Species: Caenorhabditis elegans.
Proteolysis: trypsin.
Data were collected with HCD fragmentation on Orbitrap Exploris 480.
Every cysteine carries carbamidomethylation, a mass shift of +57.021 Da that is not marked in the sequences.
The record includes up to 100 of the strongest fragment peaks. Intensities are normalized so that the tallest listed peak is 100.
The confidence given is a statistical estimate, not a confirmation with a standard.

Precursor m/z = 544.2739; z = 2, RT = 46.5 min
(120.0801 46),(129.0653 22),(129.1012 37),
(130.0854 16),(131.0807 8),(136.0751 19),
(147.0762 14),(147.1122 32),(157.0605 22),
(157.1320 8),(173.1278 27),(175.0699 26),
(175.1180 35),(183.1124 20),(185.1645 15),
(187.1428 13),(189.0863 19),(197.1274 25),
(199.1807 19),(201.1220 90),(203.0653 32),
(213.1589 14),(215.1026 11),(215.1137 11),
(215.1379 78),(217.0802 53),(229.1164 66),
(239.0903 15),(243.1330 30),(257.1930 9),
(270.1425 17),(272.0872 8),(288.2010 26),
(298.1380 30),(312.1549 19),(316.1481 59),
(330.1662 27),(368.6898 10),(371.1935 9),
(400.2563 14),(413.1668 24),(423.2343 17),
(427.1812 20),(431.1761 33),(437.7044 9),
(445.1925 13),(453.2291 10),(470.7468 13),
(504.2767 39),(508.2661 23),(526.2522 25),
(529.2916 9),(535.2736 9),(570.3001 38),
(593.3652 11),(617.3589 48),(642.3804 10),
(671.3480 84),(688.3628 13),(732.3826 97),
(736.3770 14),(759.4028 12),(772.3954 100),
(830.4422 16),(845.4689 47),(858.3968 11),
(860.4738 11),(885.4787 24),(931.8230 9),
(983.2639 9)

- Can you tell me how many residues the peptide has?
  It has 9 residues.

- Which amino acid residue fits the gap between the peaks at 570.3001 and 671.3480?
  A difference of 101.0479 is observed; it matches threonine (T), residue mass 101.0477.

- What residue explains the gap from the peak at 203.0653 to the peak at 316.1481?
  Peak-to-peak difference 113.0828; matches leucine or isoleucine (L/I), residue mass 113.0841.

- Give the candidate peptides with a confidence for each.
  SDLTTFFTR - 0.99

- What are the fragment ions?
  immonium F (120.08), a2 (175.07), y1 (175.12), b2 (203.07), b3-H2O (298.14), internal-DLT-H2O (312.15), b3 (316.15), internal-DLT (330.17), y3 (423.23), y4 (570.30), y5 (671.35), y6 (772.40), y7 (885.48)

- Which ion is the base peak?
  m/z 772.3954 represents y6, namely the last 6 residues (TTFFTR), charge 1+.

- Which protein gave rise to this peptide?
  Vacuolar protein sorting-associated protein 54 (vps-54, Q22639), residues 164 to 172.

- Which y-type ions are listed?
  y1, y3, y4, y5, y6 and y7.